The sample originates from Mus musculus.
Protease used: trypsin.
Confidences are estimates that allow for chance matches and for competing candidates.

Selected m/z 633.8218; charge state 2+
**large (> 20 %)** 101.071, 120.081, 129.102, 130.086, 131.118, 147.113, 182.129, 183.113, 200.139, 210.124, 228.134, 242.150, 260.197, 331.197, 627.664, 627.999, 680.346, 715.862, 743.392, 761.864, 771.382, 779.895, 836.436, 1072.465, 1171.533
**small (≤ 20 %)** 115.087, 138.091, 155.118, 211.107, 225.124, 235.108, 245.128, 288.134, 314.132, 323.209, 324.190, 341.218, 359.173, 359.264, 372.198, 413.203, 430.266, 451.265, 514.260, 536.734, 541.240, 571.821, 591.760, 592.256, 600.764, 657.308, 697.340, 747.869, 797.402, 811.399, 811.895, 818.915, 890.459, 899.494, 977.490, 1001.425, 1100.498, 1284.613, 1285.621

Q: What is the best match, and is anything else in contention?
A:
- AAFSFPSEVPSK 99%

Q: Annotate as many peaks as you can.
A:
y1: 147.113
y3: 331.197
y4: 430.266
y7: 743.392
y7++: 372.198
y8: 890.459
y9: 977.490
y1-H2O: 129.102
y1-NH3: 130.086
b4-H2O: 359.173
a2: 115.087
internal-PSE: 314.132
internal-PSEV: 413.203
imm. F: 120.081

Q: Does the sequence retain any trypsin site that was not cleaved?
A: None were missed.